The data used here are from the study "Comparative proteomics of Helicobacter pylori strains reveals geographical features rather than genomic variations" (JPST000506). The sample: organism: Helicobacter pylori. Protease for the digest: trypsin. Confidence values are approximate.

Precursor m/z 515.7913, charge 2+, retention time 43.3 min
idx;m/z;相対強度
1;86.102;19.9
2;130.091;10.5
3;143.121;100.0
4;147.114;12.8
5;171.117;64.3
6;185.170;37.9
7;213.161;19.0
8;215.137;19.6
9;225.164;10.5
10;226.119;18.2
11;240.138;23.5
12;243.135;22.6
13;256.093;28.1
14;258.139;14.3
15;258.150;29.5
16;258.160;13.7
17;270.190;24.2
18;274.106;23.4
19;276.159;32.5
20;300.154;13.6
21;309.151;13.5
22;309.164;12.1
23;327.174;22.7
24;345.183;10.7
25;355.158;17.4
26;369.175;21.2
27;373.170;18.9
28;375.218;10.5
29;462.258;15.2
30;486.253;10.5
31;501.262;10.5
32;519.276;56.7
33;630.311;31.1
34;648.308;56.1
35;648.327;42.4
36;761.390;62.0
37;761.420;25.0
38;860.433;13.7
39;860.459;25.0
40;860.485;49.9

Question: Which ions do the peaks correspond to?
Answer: a2+ (143.121), b2+ (171.117), y7+ (761.390), y5+ (519.276), y8+ (860.485), y6+ (648.327), y2+ (276.159), y6-H2O+ (630.311), y2-H2O+ (258.150), int(EGS-H2O) (256.093), int(EGS) (274.106), int(LE) (243.135), int(VL) (213.161), y4+ (462.258), y1+ (147.114), y3+ (375.218), y5-H2O+ (501.262)

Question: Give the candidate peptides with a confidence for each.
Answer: {"AVVLEGSVEK": 0.99}

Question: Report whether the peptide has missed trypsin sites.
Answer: Missed cleavages: none.

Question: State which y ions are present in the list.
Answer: y1, y2, y3, y4, y5, y6, y7 and y8.

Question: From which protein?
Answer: Translation initiation factor IF-2 (infB, P55972, Helicobacter pylori), residues 621 to 630.